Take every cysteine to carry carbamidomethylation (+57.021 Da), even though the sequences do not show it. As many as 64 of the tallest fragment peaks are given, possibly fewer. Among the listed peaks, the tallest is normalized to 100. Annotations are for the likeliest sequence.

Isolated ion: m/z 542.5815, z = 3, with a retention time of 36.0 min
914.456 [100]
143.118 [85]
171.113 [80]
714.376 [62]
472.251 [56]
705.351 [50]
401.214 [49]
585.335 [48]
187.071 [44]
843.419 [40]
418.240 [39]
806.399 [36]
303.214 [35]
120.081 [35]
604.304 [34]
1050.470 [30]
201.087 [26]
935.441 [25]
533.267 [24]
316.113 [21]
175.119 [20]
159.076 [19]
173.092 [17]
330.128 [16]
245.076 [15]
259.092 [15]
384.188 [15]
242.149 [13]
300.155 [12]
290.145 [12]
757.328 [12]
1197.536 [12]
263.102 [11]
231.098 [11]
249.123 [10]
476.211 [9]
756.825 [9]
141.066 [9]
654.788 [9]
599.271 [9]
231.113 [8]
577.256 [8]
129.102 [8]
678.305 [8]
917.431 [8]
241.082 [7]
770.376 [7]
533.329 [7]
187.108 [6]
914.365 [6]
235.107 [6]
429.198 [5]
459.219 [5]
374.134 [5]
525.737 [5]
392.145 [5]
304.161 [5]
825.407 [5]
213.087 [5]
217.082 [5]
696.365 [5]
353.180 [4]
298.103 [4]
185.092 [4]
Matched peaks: y2 (303.214), y3 (418.240), y4 (533.267), y5 (604.304), y6 (705.351), y6++ (353.180), y7 (806.399), y8 (935.441), y9 (1050.470), y9++ (525.737), y10 (1197.536), y10++ (599.271), y13++ (756.825), b2 (171.113), b3 (300.155), b4 (429.198), y1-H2O (129.102), y3-NH3 (401.214), y8-H2O (917.431), y8-H2O++ (459.219), y11-H2O++ (654.788), a2 (143.118), int GE-CO (159.076), int TA (173.092), int GE (187.071), int ET-H2O (213.087), int DE-CO (217.082), int ET (231.098), int FD-CO (235.107), int EE-H2O (241.082), int DE (245.076), int EE (259.092), int FD (263.102), int GEE-H2O (298.103), int GEE (316.113), int EFD-H2O (374.134), int EFD (392.145), immonium F (120.081), y13++ 13C (757.328)
Call: LGEEFDETTADDRK
ID confidence: 0.99
Theoretical neutral mass: 1624.7217 Da
Error: +0.6 ppm
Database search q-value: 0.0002
Neutral mass: 1624.723 Da

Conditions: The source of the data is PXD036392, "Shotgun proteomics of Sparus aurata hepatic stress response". Sample organism: Sparus aurata. Proteolysis was carried out with trypsin. The mass spectrometer used for acquisition was Q Exactive.